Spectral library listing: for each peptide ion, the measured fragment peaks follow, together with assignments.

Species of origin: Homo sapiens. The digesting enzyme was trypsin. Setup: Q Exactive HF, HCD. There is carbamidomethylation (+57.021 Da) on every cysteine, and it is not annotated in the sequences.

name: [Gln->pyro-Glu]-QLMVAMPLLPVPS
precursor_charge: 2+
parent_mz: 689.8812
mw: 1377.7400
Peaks
#1 120.081;16%
#2 129.102;4%
#3 131.070;3%
#4 133.086;55%
#5 136.075;5%
#6 151.918;3%
#7 168.604;4%
#8 169.133;3%
#9 175.118;4%
#10 177.113;20%
#11 197.128;4% = a2
#12 197.266;3%
#13 203.103;55% = y2
#14 203.186;4%
#15 211.144;10%
#16 215.128;100%
#17 221.136;5%
#18 225.125;4% = b2
#19 241.143;4%
#20 259.154;30%
#21 303.180;29%
#22 303.950;17%
#23 303.992;6%
#24 324.229;5% = internal PLL
#25 347.207;12%
#26 356.164;15% = b3
#27 391.234;5%
#28 421.276;5%
#29 427.233;4%
#30 455.229;17% = b4
#31 503.311;5%
#32 520.347;5% = internal PLLPV
#33 526.269;24% = b5
#34 632.745;7%
#35 655.396;6%
#36 657.305;5% = b6
#37 662.330;4%
#38 705.332;9%
Estimated confidence: confident, 99%

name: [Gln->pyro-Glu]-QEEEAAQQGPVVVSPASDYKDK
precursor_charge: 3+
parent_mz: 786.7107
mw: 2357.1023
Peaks
#1 129.102;11% = y1-18
#2 147.113;9% = y1
#3 200.102;4%
#4 230.076;8%
#5 241.082;21% = b2
#6 243.108;6%
#7 247.103;5%
#8 258.145;6%
#9 259.092;14%
#10 275.171;6%
#11 303.952;5%
#12 312.120;6% = internal EEA-18
#13 323.098;5%
#14 330.129;10% = internal EEA
#15 341.109;6%
#16 353.219;5% = internal GPVV
#17 355.162;7%
#18 358.133;7%
#19 370.123;14% = b3
#20 438.125;4%
#21 439.219;9%
#22 455.151;5%
#23 462.227;8% = y8^2
#24 465.246;5%
#25 472.177;9%
#26 481.154;5% = b4-18
#27 493.239;5%
#28 499.167;18% = b4
#29 499.296;6%
#30 501.266;43%
#31 505.743;10% = y9^2
#32 550.196;10%
#33 570.205;18% = b5
#34 602.216;6%
#35 602.315;5%
#36 619.248;10%
#37 641.234;5% = b6
#38 641.810;7%
#39 663.785;7%
#40 690.034;4%
#41 696.302;100%
#42 731.390;7% = y14^2
#43 731.881;7%
#44 759.414;6%
#45 768.423;9%
#46 769.399;6%
#47 770.316;6%
#48 778.403;4%
#49 795.370;18%
#50 795.915;5%
#51 850.444;6% = y16-18^2
#52 850.937;10% = y16-17^2
#53 894.962;7% = y17^2
#54 895.461;8% = y17^2 iso1
#55 923.451;14% = y8
#56 930.470;5% = y18^2
#57 955.401;24%
#58 1010.480;23% = y9
#59 1034.056;5%
#60 1102.471;18%
#61 1109.546;15% = y10
#62 1208.617;6% = y11
#63 1216.515;15%
#64 1461.768;6% = y14
Estimated confidence: confident, 99%

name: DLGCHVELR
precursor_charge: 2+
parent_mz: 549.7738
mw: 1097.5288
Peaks
#1 120.081;19%
#2 129.102;88%
#3 130.087;11%
#4 136.076;24%
#5 147.112;16%
#6 158.093;14% = y1-17
#7 159.092;6%
#8 169.133;10%
#9 175.119;98% = y1
#10 197.129;9%
#11 201.123;43% = a2
#12 229.119;12% = b2
#13 233.095;7%
#14 235.107;8%
#15 247.144;13%
#16 261.091;8%
#17 263.103;22%
#18 269.125;6%
#19 271.176;28% = y2-17
#20 276.102;8%
#21 287.136;10%
#22 288.202;31% = y2
#23 294.181;13%
#24 303.966;30%
#25 305.161;7%
#26 327.191;19% = y5^2
#27 335.192;6%
#28 360.193;8%
#29 372.201;51%
#30 376.186;7%
#31 377.255;7%
#32 399.237;7% = y3-18
#33 401.217;10%
#34 404.231;11%
#35 407.206;8% = y6^2
#36 417.248;12% = y3
#37 419.212;6%
#38 422.170;15%
#39 435.205;9%
#40 435.271;100%
#41 435.715;31% = y7^2
#42 492.263;16% = y8^2
#43 492.757;12%
#44 515.266;6%
#45 516.312;22% = y4
#46 531.295;7%
#47 532.282;24%
#48 532.773;5%
#49 533.270;37%
#50 540.286;10%
#51 540.773;6% = precursor-18^2
#52 541.278;20%
#53 567.325;5%
#54 611.344;9%
#55 646.332;11%
#56 653.371;22% = y5
#57 690.350;6%
#58 696.352;6%
#59 807.460;42%
#60 813.409;8% = y6
#61 825.409;7%
#62 826.409;8%
#63 837.421;7%
#64 870.426;36% = y7
Estimated confidence: confident, 99%